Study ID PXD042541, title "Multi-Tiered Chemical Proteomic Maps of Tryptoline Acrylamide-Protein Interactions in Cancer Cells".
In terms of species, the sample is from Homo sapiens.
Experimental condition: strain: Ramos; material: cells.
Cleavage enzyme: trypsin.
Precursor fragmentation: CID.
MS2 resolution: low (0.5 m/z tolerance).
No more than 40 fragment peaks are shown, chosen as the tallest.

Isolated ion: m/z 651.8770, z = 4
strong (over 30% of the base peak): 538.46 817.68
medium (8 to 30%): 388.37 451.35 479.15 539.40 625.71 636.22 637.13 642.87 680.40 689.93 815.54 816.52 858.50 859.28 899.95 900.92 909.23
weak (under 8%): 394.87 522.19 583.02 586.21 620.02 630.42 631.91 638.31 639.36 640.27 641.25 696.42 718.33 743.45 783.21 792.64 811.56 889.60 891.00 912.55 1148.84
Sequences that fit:
#1 [+304.2071]-VEYSEEELK[+304.2071]THISK[+304.2071], probability 99%
PTMs: a TMTpro tag on the N-terminus, a TMTpro tag on K9 and a TMTpro tag on K14
Precursor mass error: +6.2 ppm
Bonds covered: 8 of 13
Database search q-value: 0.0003
Source protein: X-ray repair cross-complementing protein 6 (XRCC6, P12956)
Species: Homo sapiens
Precursor neutral mass: 2603.479 Da
Residues the ladder does not order: V1-Y3, S4-E5, L8-K9, H11-I12
Fragment annotation:
- 394.87: y4++
- 451.35: y1
- 479.15: y7+++
- 522.19: y8+++
- 538.46: y2
- 539.40: y2 iso1
- 689.93: b12+++
- 696.42: b3
- 858.50: b9++
- 889.60: y5
- 899.95: b10-H2O++
- 909.23: b10++
- 912.55: b5